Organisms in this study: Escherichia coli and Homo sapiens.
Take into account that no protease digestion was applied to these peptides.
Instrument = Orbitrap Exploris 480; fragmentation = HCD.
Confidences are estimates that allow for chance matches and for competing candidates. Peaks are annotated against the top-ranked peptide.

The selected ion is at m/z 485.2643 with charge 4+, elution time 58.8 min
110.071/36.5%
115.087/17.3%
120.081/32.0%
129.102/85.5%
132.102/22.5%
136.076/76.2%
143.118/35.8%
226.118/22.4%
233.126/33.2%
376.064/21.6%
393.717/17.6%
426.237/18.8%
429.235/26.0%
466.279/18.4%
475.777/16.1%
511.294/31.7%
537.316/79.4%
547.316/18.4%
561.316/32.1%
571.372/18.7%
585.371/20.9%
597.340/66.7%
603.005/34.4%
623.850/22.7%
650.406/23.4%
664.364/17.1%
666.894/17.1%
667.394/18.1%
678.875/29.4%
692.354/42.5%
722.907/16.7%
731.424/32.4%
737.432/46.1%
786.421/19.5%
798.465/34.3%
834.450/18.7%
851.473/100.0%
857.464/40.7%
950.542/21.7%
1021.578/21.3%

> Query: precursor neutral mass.
That works out to 1937.028 Da: (m/z − 1.00728) × 4.

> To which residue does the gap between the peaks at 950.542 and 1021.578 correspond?
The step is 71.036; alanine (A) has residue mass 71.037 and matches it.

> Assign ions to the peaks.
466.279 (y(3) +KRY) | 537.316 (y(4) +A) | 650.406 (y(5) +I) | 737.432 (y(6) +S) | 851.473 (y(7) +N) | 426.237 (y(7)++) | 950.542 (y(8) +V) | 475.777 (y(8)++) | 1021.578 (y(9) +A) | 511.294 (y(9)++) | 623.850 (y(11)++ +PQ) | 603.005 (y(16)+++) | 692.354 (b(6)) | 834.450 (y(7)-NH3) | 664.364 (a(6)) | 226.118 (int PQ) | 120.081 (imm. F) | 136.076 (imm. Y)

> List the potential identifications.
- MGFRLSPQAVNSIAKRY (prob. 99%)

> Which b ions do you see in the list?
b6.

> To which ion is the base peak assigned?
At m/z 851.473: y(7), corresponding to the last 7 residues (NSIAKRY), charge 1+.

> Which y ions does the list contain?
y3, y4, y5, y6, y7, y8, y9, y11 and y16.

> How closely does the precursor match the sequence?
Theoretical m/z = 485.2649, thus error = -1.3 ppm.